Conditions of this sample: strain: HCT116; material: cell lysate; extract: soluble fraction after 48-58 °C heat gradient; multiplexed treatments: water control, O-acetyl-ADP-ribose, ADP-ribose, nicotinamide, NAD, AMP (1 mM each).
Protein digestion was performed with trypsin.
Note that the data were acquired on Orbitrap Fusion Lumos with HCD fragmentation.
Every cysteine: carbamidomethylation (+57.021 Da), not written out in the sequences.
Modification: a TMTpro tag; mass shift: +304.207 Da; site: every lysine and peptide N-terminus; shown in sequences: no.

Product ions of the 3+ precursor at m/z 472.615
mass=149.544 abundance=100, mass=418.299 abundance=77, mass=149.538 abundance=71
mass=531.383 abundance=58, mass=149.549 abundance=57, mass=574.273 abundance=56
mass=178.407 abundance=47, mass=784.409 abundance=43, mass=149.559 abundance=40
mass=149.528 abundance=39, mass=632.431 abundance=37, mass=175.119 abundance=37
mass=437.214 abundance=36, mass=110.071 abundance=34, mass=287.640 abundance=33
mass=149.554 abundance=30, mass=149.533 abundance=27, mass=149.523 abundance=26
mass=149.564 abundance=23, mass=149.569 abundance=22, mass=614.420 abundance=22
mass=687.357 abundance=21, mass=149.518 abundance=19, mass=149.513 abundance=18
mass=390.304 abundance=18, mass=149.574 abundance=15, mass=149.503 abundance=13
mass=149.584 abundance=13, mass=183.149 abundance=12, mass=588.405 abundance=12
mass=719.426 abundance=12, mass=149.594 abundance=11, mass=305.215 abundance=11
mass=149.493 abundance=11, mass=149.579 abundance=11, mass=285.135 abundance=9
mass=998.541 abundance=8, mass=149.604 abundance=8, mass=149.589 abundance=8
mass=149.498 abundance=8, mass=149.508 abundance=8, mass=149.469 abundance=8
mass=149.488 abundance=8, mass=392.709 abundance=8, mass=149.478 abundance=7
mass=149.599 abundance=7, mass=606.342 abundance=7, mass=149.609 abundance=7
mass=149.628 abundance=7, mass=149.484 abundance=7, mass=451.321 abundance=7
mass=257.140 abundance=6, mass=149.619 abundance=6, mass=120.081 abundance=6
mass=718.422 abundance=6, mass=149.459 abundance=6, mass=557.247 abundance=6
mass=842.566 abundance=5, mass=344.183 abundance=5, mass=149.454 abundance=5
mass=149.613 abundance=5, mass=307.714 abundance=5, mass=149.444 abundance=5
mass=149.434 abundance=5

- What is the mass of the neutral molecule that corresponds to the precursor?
  In daltons, 1414.823, from (m/z − 1.00728) × 3.

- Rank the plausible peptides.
  ILTPLHFDR
Probability correct: 99%

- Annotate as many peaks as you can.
  y1 (175.119); y3 (437.214); y4 (574.273); y4++ (287.640); y5 (687.357); y5++ (344.183); y6 (784.409); y6++ (392.709); y8 (998.541); b1 (418.299); b2 (531.383); b3 (632.431); b5 (842.566); y4-NH3 (557.247); b3-H2O (614.420); a1 (390.304); imm. H (110.071); imm. F (120.081); whole tag (305.215)

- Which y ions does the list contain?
  y1, y3, y4, y5, y6 and y8.

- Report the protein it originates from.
  GMP synthase [glutamine-hydrolyzing] (GMPS, P49915), residues 614 to 622.

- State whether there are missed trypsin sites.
  Zero missed sites.